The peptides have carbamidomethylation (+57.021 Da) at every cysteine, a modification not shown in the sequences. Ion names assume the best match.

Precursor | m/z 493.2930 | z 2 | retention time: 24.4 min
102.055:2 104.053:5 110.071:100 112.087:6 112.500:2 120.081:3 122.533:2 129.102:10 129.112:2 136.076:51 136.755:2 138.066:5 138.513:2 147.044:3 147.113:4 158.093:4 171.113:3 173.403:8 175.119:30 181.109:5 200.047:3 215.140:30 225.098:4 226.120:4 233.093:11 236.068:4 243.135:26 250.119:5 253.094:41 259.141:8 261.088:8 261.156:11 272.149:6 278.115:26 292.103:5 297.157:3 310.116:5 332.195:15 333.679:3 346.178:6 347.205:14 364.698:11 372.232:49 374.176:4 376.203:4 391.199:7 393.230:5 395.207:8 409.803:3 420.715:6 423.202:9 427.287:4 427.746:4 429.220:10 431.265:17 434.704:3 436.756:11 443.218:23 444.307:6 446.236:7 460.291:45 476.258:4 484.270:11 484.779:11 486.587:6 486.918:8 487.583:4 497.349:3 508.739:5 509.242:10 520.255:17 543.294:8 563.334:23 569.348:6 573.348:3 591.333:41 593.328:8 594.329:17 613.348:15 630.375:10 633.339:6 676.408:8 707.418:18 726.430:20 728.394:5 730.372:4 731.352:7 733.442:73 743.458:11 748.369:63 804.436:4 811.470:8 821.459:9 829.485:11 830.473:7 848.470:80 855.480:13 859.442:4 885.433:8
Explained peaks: 175.119 [y1]; 444.307 [y3]; 573.348 [y4]; 630.375 [y5]; 743.458 [y6]; 372.232 [y6++]; 436.756 [y7++]; 243.135 [b2]; 811.470 [b7]; 158.093 [y1-NH3]; 427.287 [y3-NH3]; 613.348 [y5-NH3]; 726.430 [y6-NH3]; 855.480 [y7-NH3]; 427.746 [y7-H2O++]; 215.140 [a2]; 484.779 [prec-NH3++]; 102.055 [E immonium]; 112.087 [R-NH3 immonium]
Top candidate: LELGELRR (0.98)
Modified residues: none | Monoisotopic mass: 984.5716 Da | Matched intensity: 20% | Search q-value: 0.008 | Stretches of unproven order: L6-R7
Another precursor seems to contribute: HDGIAVFAR, charge 2, m/z 493.26; its peaks: 253.094 [b2]; 310.116 [b3]; 393.230 [y3]; 423.202 [b4]; 563.334 [y5]; 733.442 [y7]; 848.470 [y8]

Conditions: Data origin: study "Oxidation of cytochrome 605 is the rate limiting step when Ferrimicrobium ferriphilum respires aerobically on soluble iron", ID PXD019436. The sample material stems from Ferrimicrobium acidiphilum DSM 19497. Experimental condition: strain: DSM 19497; material: cells. The digesting enzyme was trypsin. Note that the data were acquired on Orbitrap Fusion with HCD fragmentation.